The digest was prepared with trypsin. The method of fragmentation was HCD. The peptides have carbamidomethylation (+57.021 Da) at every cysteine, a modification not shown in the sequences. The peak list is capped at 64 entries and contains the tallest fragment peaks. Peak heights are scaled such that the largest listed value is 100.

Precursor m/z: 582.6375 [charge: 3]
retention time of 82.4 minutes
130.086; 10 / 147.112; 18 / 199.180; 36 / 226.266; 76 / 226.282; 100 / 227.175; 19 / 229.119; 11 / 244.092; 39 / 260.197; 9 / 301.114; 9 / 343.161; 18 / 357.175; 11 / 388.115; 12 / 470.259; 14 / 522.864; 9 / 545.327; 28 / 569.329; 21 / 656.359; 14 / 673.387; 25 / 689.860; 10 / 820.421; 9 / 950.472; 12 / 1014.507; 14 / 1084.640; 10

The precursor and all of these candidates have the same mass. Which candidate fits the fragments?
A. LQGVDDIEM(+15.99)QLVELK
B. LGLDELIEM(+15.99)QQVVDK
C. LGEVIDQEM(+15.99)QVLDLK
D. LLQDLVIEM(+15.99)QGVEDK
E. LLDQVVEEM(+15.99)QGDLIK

Pick E, LLDQVVEEM(+15.99)QGDLIK.

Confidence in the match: almost certain, 99%
Labelled peaks: 130.086: y1-NH3, 147.112: y1, 199.180: a2, 227.175: b2, 260.197: y2, 301.114: int. QGD, 343.161: int. DQV, 357.175: int. LDQ, 470.259: b4, 545.327: y5, 569.329: b5, 656.359: y6-NH3, 673.387: y6, 820.421: y7, 1014.507: y9-CH4SO